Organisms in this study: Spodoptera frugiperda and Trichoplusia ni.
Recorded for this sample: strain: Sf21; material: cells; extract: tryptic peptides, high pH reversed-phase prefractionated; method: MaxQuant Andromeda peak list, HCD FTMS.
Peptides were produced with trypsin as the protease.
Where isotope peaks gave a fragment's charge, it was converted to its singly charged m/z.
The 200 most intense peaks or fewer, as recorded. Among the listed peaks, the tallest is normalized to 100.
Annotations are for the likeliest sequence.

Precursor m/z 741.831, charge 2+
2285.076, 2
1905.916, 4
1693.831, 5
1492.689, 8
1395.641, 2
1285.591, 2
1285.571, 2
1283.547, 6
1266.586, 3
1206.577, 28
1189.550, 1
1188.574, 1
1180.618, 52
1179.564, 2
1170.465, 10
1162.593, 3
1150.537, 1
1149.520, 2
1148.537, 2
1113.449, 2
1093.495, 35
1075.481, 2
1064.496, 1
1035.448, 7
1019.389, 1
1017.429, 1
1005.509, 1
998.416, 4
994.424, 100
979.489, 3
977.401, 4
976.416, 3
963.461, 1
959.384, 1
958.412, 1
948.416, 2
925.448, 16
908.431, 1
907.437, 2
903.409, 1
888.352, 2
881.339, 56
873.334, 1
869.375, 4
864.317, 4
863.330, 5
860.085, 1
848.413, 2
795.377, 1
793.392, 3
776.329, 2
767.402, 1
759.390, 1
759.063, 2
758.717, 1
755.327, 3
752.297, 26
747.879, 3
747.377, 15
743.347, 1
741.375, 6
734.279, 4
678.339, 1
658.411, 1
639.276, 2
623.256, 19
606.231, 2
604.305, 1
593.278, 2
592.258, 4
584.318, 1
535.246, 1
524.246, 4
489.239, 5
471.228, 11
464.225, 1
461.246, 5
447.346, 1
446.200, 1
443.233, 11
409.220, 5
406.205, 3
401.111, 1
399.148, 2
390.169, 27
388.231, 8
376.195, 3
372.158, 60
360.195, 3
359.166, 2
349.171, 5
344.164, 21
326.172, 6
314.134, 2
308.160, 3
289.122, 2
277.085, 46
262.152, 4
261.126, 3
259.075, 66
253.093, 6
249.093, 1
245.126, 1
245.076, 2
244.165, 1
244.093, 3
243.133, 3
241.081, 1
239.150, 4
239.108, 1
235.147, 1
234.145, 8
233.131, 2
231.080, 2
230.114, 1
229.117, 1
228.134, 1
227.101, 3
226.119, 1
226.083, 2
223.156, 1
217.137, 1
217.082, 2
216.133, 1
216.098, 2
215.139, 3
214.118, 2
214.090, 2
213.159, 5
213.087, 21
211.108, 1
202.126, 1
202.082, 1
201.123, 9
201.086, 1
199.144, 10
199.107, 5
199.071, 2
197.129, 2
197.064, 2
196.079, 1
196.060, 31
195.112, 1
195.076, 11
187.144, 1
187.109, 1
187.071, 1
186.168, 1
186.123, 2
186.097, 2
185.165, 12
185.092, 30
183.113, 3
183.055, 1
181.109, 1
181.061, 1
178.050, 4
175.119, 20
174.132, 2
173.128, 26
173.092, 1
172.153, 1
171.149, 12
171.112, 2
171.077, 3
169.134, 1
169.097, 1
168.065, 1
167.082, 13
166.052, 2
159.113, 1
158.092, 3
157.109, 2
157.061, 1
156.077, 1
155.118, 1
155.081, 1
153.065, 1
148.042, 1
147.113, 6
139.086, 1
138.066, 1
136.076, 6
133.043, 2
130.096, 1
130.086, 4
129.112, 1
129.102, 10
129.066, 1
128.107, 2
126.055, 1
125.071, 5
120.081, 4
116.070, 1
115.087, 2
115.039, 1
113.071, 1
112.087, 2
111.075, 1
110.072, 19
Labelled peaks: 175.12 (y1); 262.15 (y2); 376.20 (y3); 623.26 (y5); 752.30 (y6); 881.34 (y7); 994.42 (y8); 1093.50 (y9); 1206.58 (y10); 277.09 (b2); 390.17 (b3); 489.24 (b4); 157.11 (y1-H2O); 158.09 (y1-NH3); 245.13 (y2-NH3); 359.17 (y3-NH3); 446.20 (y4-NH3); 606.23 (y5-NH3); 863.33 (y7-H2O); 864.32 (y7-NH3); 976.42 (y8-H2O); 977.40 (y8-NH3); 1075.48 (y9-H2O); 1188.57 (y10-H2O); 1189.55 (y10-NH3); 213.09 (b2-CH4SO); 259.08 (b2-H2O); 326.17 (b3-CH4SO); 372.16 (b3-H2O); 471.23 (b4-H2O); 249.09 (a2); 461.25 (a4); 185.17 (internal-LV-CO); 202.08 (internal-SN); 213.16 (internal-LV); 215.14 (internal-IE-CO); 233.13 (internal-M[Oxidation]L-CO); 243.13 (internal-IE); 261.13 (internal-M[Oxidation]L); 360.20 (internal-M[Oxidation]LV); 112.09 (imm. R-NH3); 129.11 (imm. R); 133.04 (imm. C(cam)); 186.17 (internal-LV-CO isotope); 214.09 (b2-CH4SO isotope)
Best candidate: EM[Oxidation]LVIEEC[Carbamidomethyl]SNSR
Probability correct: 99%
Chemical formula: C58H99N17O24S2
Cleavages seen: 9 of 11
Residues the ladder does not order: E1-M2, C8-S9